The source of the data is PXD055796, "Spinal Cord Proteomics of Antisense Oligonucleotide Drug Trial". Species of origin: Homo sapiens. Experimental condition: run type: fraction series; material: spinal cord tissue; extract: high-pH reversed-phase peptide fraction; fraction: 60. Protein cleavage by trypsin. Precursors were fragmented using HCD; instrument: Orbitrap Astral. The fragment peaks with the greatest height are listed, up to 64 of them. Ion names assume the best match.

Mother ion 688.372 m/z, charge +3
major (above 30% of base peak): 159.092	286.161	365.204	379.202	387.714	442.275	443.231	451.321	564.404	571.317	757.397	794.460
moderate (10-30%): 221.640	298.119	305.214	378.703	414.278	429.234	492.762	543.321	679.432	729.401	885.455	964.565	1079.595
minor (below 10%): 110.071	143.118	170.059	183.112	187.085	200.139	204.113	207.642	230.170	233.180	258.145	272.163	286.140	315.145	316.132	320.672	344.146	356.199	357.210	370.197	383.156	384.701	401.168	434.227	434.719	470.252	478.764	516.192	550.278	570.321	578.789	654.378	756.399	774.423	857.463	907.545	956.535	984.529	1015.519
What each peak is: y1 451.321, y2 564.404, y3 679.432, y4 794.460, y5 907.545, y6 964.565, y7 1079.595, b1 442.275, b1++ 221.640, b2 571.317, b2++ 286.161, b3 757.397, b3++ 379.202, b4 885.455, b4++ 443.231, b5 984.529, b5++ 492.762, b6++ 550.278, b7++ 578.789, b3-H2O++ 370.197, b4-H2O++ 434.227, b4-NH3++ 434.719, a1 414.278, a2 543.321, a3 729.401, a4 857.463, a5 956.535, int N(deam)GL 286.140, int EW-H2O 298.119, int WQ 315.145, int EW 316.132, int LDD 344.146, int N(deam)GLD 401.168, imm H 110.071, imm W 159.092, cleaved tag 305.214
Top hit: (tmtpro)-HEWQVN(deam)GLDDIK(tmtpro)
Probability: 99%
Mods: a TMTpro tag on the N-terminus, deamidation on N6 and a TMTpro tag on K12
Monoisotopic mass: 2062.0981 Da
Cleavages seen: 11 of 11
Protein's organism: Homo sapiens
Measured neutral mass: 2062.094 Da
Residues whose order the peaks leave open: none